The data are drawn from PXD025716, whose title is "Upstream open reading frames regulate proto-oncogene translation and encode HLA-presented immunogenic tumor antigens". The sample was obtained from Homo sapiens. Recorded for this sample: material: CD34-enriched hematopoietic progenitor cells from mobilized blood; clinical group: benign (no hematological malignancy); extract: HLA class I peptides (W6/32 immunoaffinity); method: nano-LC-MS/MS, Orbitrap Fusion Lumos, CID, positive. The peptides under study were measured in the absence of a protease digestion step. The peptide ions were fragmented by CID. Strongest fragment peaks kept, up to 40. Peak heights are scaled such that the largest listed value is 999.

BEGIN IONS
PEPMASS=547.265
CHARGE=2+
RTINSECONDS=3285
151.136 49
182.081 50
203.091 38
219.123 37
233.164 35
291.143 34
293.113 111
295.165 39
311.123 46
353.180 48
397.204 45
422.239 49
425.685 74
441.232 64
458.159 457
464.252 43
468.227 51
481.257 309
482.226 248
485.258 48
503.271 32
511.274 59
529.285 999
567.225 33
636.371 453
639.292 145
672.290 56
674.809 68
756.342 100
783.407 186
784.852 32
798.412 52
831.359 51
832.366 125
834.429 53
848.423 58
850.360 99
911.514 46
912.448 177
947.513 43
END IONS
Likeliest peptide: LPPNTIM[Oxidation]EY (high, 99%)
Modifications: oxidation on M7 | Monoisotopic mass: 1092.5161 Da | Backbone bonds with an ion: 4 of 8 | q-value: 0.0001 | Protein match: Eukaryotic translation initiation factor 4E type 2 (EIF4E2, O60573) | Protein positions: 206-214 | Measured neutral mass: 1092.515 Da
What each peak is:
y_1 182.081
y_2-H2O 293.113
y_2 311.123
b_4 422.239
y_3 458.159
b_6 636.371
y_5 672.290
b_7 783.407
b_8 912.448